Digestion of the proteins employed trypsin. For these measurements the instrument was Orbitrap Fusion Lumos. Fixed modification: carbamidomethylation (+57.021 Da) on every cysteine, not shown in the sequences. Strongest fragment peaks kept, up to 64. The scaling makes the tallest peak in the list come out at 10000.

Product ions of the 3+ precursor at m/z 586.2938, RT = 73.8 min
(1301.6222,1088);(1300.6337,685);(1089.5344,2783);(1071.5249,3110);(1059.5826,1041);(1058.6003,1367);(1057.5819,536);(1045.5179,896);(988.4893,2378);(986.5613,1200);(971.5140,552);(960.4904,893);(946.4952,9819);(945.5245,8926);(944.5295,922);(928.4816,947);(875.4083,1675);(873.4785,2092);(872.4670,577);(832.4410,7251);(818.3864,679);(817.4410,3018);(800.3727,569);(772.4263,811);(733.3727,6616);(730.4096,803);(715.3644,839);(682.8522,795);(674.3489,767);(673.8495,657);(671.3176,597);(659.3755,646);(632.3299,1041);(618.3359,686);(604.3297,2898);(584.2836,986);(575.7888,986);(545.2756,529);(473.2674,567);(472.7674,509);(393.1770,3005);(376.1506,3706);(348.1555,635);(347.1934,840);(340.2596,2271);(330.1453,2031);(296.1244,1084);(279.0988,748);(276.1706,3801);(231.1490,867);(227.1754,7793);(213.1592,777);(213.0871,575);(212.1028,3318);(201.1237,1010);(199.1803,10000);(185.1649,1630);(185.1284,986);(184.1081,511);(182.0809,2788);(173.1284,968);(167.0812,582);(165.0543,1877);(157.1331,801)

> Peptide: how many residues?
15 amino acid residues.

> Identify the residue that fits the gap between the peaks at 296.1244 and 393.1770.
They sit 97.0526 apart, and that matches proline (P) (residue mass 97.0528).

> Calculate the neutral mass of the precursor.
Take the m/z, subtract 1.00728, multiply what remains by 3, and you get 1755.860 Da.

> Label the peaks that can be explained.
182.0809 y1+, 296.1244 y2+, 393.1770 y3+, 276.1706 b2+, 575.7888 b10++, 632.3299 b11++, 682.8522 b12++, 279.0988 y2-NH3+, 376.1506 y3-NH3+, 673.8495 b12-H2O++, 330.1453 int(PSY-H2O), 348.1555 int(PSY), 584.2836 int(PSYVH), 671.3176 int(PSYVHS), 674.3489 b12-H2O++ M+1

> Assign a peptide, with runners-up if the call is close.
FKPSYVHSFGLTPNY
Confidence: 0.99

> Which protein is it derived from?
Retinoid isomerohydrolase (RPE65, Q16518), residues 235 to 249.

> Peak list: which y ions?
y1, y2 and y3.